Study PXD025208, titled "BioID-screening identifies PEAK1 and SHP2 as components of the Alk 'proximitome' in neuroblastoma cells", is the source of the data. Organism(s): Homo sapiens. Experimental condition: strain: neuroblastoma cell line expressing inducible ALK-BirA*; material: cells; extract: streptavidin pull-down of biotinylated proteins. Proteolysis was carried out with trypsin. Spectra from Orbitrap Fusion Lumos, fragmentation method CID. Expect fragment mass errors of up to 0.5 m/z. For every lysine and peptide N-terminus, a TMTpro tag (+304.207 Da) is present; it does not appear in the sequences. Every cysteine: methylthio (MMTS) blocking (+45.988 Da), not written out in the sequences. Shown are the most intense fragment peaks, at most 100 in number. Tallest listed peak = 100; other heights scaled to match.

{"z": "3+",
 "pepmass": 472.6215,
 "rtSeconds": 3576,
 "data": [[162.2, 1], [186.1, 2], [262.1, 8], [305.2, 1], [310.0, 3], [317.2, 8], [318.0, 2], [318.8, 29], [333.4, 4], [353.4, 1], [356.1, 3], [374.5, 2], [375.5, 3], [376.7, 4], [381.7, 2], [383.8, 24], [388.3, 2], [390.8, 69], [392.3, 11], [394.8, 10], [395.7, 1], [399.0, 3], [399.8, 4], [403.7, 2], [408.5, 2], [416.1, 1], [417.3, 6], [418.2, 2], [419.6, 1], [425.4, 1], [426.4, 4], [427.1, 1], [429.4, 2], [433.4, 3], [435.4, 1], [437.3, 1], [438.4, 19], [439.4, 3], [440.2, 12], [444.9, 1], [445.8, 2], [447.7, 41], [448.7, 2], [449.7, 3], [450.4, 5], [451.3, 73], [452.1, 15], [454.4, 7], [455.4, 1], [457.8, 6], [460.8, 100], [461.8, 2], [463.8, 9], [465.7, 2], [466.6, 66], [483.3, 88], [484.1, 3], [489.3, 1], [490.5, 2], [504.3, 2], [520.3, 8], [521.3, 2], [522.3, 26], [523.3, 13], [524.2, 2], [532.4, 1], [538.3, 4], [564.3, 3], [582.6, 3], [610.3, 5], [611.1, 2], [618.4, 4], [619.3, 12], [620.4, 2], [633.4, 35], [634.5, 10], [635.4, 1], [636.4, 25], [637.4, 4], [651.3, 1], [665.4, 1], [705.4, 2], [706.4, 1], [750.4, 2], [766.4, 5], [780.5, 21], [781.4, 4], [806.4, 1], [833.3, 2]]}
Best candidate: SQLFNAK
Confidence: very strong, 99%
Lower-ranked matches: none found
Monoisotopic mass: 1414.8429 Da
Precursor mass error: -0.2 ppm
Cleavages seen: 5 of 6
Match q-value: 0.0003
Protein: Protein FAM171B (FAM171B, Q6P995)
Observed mass: 1414.843 Da
Peaks accounted for:
| m/z | ion |
|---|---|
| 317.2 | b3(2+) |
| 318.8 | y3(2+) |
| 390.8 | b4(2+) |
| 392.3 | b1 or y4(2+) |
| 447.7 | b5(2+) |
| 451.3 | y1 |
| 452.1 | y1 13C |
| 466.6 | precursor-18(3+) |
| 483.3 | b6(2+) |
| 520.3 | b2 |
| 521.3 | b2 13C |
| 522.3 | y2 |
| 618.4 | y3-18 |
| 619.3 | y3-17 |
| 620.4 | y3-17 13C |
| 633.4 | b3 |
| 634.5 | b3 13C |
| 636.4 | y3 |
| 637.4 | y3 13C |
| 780.5 | b4 |
| 781.4 | b4 13C |